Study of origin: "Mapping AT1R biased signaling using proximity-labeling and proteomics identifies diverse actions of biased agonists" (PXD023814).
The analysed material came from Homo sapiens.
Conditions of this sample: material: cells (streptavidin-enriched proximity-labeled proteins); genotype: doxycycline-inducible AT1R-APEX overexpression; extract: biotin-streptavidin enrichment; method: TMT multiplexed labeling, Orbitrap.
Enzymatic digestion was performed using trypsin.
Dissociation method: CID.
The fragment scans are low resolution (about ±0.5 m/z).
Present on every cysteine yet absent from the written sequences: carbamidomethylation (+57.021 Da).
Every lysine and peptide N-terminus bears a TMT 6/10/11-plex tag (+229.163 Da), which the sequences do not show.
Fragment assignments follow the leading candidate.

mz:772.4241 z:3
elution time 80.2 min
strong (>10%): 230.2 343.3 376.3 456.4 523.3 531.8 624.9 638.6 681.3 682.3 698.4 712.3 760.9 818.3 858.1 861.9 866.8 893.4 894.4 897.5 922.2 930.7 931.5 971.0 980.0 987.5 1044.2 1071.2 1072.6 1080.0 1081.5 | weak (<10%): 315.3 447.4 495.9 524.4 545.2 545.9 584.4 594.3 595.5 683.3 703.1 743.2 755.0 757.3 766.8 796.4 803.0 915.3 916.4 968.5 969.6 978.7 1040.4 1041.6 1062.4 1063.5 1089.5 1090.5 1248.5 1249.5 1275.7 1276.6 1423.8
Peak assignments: 376.3 -> y1 +K; 523.3 -> y2 +F; 594.3 -> y3 +A; 681.3 -> y4 +S; 818.3 -> y5 +D(na); 915.3 -> y6 +P; 1062.4 -> y7 +F; 531.8 -> y7++; 1248.5 -> y8 +W; 624.9 -> y8++; 866.8 -> y13++; 930.7 -> y14++ +Q; 987.5 -> y15++ +I; 343.3 -> b1 +I; 456.4 -> b2 +I; 584.4 -> b3 +Q; 712.3 -> b4 +Q; 968.5 -> b7 +AGQ; 861.9 -> b13++; 971.0 -> b15++ +AF; 315.3 -> a1; 524.4 -> y2 M+1; 682.3 -> y4 M+1; 916.4 -> y6 M+1; 1063.5 -> y7 M+1
ID: IIQQAGQVWFPDSAFK and a sodium ion in place of a proton (+21.982 Da), position not fixed by the fragments - very likely, 90%
From protein: Acetyl-CoA carboxylase 1 (ACACA, Q13085)
Position in protein: 2010-2025
Organism: Homo sapiens
Neutral mass: 2314.250 Da